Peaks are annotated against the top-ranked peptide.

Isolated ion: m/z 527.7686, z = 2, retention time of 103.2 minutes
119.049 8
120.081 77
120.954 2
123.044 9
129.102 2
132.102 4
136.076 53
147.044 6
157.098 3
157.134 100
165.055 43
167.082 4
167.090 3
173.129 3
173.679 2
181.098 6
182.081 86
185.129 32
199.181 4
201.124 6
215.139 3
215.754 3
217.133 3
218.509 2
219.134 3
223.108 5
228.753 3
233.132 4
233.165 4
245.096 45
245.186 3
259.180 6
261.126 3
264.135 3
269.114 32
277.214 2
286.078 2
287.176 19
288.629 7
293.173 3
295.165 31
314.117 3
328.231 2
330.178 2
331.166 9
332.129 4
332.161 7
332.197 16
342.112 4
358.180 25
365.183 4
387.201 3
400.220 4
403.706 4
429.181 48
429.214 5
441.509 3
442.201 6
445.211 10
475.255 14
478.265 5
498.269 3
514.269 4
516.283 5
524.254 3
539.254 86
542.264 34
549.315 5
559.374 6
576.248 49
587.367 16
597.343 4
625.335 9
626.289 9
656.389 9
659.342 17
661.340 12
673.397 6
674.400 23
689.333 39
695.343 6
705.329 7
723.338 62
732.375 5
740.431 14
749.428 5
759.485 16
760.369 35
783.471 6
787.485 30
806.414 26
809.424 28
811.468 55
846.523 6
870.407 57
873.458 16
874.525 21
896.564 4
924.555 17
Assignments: 120.08 (imm(F)); 136.08 (imm(Y)); 157.13 (a2); 182.08 (y1); 185.13 (b2); 233.13 (internal-M(ox)L-CO); 245.10 (internal-PM(ox)); 261.13 (internal-M(ox)L); 295.17 (y2); 314.12 (internal-SPM(ox)-H2O); 332.13 (internal-SPM(ox)); 332.16 (internal-FPS); 332.20 (b3); 358.18 (internal-PM(ox)L); 429.18 (internal-PSPM(ox)); 429.21 (internal-FPSP); 442.20 (y3); 445.21 (internal-SPM(ox)L); 475.26 (y4-CH4SO); 498.27 (b5-H2O); 516.28 (b5); 539.25 (y4); 542.26 (internal-PSPM(ox)L); 626.29 (y5); 659.34 (y6-CH4SO); 705.33 (y6-H2O); 723.34 (y6); 732.38 (a7); 760.37 (b7); 806.41 (y7-CH4SO); 870.41 (y7); 873.46 (b8)
Top candidate: AIFPSPM(ox)LY
Assignment confidence: 99%
Other possibilities: none in contention
Chemical formula: C51H75N9O13S; Calculated mass: 1053.5205 Da; Precursor error: +2.0 ppm; Intensity explained: 59%; Taxon: Homo sapiens

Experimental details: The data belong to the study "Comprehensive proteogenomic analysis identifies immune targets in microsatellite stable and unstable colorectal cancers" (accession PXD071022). In terms of species, the sample is from Homo sapiens. Recorded for this sample: material: primary tumor tissue (colon); clinical group: gastrointestinal stromal tumor; extract: HLA class I peptides (W6/32 immunoprecipitation). Enzyme field: none; sample not digested. The measurements were made on Orbitrap Ascend.